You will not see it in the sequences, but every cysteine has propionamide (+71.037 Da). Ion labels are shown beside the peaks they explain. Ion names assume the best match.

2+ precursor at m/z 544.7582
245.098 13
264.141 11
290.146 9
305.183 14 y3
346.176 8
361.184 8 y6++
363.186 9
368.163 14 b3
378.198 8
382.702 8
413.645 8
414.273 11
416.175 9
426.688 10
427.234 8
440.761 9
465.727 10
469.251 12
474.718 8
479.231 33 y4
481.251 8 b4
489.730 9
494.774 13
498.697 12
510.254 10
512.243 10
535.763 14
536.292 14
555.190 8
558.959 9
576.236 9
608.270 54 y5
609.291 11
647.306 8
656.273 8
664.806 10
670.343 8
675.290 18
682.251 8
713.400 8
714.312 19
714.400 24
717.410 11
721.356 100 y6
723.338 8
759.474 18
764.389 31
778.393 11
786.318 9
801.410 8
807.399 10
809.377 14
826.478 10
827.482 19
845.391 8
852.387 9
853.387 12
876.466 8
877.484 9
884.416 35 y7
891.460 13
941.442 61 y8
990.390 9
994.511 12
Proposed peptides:
1. FGYLECSAK - near certain, 99%
Modified residues: only the fixed ones; Molecular formula: C49H73N11O15S; Precursor mass error: +0.9 ppm; Share of listed intensity explained: 35%; Backbone bonds with an ion: 6 of 8; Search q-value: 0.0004; Protein's organism: Homo sapiens; Specificity: one end was not made by the enzyme; Order taken from the database: S7-K9

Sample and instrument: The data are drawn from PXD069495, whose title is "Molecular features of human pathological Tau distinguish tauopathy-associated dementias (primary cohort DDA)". Organism of origin: Homo sapiens. The sample: material: cerebral cortex; clinical group: Alzheimer disease; extract: sarkosyl-insoluble fraction. Digest: trypsin. The measurements were made on timsTOF Pro.